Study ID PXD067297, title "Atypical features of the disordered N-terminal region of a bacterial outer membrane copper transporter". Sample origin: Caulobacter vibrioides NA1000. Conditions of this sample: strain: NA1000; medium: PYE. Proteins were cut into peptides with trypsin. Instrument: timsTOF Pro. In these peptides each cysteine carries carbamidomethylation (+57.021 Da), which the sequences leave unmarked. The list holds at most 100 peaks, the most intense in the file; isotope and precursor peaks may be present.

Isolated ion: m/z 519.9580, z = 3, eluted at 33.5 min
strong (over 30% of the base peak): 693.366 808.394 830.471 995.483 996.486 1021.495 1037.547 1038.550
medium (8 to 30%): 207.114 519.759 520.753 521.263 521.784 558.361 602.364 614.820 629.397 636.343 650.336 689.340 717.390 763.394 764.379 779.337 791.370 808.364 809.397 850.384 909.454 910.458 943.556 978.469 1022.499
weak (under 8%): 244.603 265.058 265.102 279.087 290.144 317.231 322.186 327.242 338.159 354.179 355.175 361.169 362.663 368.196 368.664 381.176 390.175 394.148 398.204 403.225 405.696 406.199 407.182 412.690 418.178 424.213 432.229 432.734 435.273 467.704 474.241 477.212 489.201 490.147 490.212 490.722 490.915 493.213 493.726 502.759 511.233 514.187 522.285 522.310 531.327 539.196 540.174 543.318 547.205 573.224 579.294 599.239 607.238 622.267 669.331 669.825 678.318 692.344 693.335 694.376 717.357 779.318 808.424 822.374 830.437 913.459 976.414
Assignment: SATNVVGNSVAAAVVAK, probability 60%; or none of these, probability 40%
Precursor neutral mass: 1556.852 Da
Fragment annotation:
543.32  y12^2
558.36  y6
629.40  y7